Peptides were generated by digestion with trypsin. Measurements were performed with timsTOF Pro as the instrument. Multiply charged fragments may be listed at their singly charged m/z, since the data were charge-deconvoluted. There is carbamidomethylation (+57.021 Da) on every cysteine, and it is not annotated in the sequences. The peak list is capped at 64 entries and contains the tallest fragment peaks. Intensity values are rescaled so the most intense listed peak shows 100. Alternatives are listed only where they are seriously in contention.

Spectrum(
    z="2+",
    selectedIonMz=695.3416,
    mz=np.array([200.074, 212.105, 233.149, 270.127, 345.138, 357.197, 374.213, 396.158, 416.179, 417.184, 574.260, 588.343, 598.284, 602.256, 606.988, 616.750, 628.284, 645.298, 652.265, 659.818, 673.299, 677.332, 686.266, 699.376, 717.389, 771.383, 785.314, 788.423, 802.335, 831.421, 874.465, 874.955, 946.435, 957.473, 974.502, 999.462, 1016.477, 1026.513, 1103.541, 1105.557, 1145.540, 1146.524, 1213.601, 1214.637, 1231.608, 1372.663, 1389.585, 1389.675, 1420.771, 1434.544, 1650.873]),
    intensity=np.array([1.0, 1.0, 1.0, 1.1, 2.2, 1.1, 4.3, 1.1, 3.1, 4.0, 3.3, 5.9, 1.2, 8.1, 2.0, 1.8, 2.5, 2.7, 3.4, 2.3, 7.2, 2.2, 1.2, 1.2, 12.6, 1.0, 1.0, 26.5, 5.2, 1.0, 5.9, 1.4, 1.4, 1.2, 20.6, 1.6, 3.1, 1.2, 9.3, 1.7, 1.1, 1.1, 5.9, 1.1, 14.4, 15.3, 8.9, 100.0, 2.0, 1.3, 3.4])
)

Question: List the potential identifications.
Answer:
1. ASQEWAEK[+86.0368]QAR (90%)

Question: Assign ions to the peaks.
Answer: 345.138 (internal-SQE) | 374.213 (y(3)) | 416.179 (b(4)) | 574.260 (a(5)) | 588.343 (y(4)) | 602.256 (b(5)) | 645.298 (a(6)) | 659.818 (y(10)++) | 673.299 (b(6)) | 699.376 (y(5)-H2O) | 717.389 (y(5)) | 785.314 (b(7)-NH3) | 788.423 (y(6)) | 802.335 (b(7)) | 957.473 (y(7)-NH3) | 974.502 (y(7)) | 999.462 (b(8)-NH3) | 1016.477 (b(8)) | 1103.541 (y(8)) | 1213.601 (y(9)-H2O) | 1231.608 (y(9)) | 1389.675 (precursor)

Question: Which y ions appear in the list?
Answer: y3, y4, y5, y6, y7, y8, y9 and y10.

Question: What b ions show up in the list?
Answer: b4, b5, b6, b7 and b8.

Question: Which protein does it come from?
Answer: Nuclear mitotic apparatus protein 1 (Numa1, E9Q7G0), residues 349 to 359.

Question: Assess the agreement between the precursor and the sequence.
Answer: The calculated m/z comes out at 695.3415, for an error of +0.1 ppm.